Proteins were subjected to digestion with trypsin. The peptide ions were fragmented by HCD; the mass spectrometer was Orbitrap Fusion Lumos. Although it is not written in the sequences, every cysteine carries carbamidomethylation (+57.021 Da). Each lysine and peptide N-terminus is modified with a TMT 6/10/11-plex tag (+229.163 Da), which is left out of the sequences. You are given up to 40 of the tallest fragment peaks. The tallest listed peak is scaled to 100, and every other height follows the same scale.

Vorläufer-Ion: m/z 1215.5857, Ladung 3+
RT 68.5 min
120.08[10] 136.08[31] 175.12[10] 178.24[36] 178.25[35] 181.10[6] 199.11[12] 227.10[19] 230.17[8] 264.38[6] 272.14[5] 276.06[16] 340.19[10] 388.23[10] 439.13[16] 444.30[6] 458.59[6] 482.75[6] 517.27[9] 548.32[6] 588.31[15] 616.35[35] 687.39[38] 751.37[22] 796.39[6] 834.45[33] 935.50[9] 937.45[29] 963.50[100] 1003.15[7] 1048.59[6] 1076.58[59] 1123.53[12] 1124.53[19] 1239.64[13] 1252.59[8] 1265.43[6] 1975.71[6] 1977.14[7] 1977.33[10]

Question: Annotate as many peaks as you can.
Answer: [(175.12, "y1"), (388.23, "y3"), (517.27, "y4"), (588.31, "y5"), (751.37, "y6"), (937.45, "y7"), (1123.53, "y8"), (444.30, "b2"), (616.35, "b4"), (687.39, "b5"), (834.45, "b6"), (963.50, "b7"), (1076.58, "b8"), (1239.64, "b9"), (272.14, "y2-NH3"), (935.50, "a7"), (1048.59, "a8"), (181.10, "PT-H2O internal"), (199.11, "PT internal"), (227.10, "PE internal"), (276.06, "CD internal"), (340.19, "PEI internal"), (439.13, "YCD internal"), (120.08, "imm(F)"), (136.08, "imm(Y)"), (230.17, "whole tag")]

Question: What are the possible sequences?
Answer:
1. LTGDAFELYCDVVGSPTPEIQWWYAEVNR | 99%

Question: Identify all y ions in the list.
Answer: y1, y3, y4, y5, y6, y7 and y8.